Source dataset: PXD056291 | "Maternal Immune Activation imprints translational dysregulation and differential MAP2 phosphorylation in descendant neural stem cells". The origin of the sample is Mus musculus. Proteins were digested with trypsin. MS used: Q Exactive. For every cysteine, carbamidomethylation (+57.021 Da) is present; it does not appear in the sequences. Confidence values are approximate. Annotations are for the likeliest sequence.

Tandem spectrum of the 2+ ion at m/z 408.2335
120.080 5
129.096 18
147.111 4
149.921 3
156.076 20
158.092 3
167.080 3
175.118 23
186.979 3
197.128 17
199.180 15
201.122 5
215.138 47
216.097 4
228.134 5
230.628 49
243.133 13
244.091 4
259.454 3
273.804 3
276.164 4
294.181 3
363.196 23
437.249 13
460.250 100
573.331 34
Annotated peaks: y4+ = 460.25, y4++ = 230.63, a2+ = 215.14, y5+ = 573.33, y3+ = 363.20, y1+ = 175.12, b2+ = 243.13, y2+ = 276.16, y1-NH3+ = 158.09
Possible identities: {"EILPSTR": 0.99}
Modified residues: none; Theoretical neutral mass: 814.4549 Da; Precursor mass error: -3.0 ppm; Explained intensity: 70%; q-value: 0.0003; Source protein: Staphylococcal nuclease domain-containing protein 1 (Snd1, Q78PY7); Position in protein: 770-776; Order not shown by the fragments: E1-I2